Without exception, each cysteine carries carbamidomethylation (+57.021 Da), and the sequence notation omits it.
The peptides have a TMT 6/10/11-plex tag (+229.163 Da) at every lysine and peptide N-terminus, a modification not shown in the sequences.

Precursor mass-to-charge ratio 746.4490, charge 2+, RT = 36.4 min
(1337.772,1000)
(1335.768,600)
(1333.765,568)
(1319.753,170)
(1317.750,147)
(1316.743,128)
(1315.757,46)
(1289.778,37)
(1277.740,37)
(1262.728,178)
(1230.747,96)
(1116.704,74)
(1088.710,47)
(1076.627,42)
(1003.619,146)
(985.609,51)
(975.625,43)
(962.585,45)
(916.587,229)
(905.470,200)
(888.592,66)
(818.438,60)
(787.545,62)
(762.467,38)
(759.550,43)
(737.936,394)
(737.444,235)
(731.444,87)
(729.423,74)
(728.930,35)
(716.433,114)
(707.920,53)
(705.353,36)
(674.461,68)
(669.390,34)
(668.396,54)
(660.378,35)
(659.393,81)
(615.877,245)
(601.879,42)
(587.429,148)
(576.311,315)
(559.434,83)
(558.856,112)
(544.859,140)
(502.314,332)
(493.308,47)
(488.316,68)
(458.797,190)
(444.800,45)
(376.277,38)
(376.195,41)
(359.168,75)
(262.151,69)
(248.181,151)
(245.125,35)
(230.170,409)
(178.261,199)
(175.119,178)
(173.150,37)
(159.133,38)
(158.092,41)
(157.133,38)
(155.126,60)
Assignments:
intact tag: 230.170
precursor-17(2+): 737.936
b5(2+): 502.314
y5: 576.311
b7(2+): 615.877
precursor-18(2+): 737.444
b4: 916.587
y8: 905.470
b4(2+): 458.797
y1: 175.119
b1: 587.429
b5: 1003.619
b6(2+): 558.856
b7: 1230.747
a1: 559.434
b8(2+): 659.393
y3-17: 359.168
b6: 1116.704
y2: 262.151
b2: 674.461
a4: 888.592
b3: 787.545
y7: 818.438
b5-18: 985.609
a6: 1088.710
b5-18(2+): 493.308
a3: 759.550
a5: 975.625
y3: 376.195
y1-17: 158.092
y6: 705.353
y2-17: 245.125
Ranked matches: {"KSLESINSR": "99%"}
Mods: only the fixed ones | Elemental formula: C58[13C]8H116N16[15N]2O20 | Precursor mass error: +0.8 ppm | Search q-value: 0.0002

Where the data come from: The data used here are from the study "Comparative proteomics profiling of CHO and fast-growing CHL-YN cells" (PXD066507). Sample: Cricetulus griseus. Recorded for this sample: tmt channels: CHO-K1-IgG cells, CHL-YN-IgG cells, lung tissue (triplicates); fraction: 12. The enzyme used for digestion was trypsin. Instrument and fragmentation method: Orbitrap Fusion Lumos, HCD.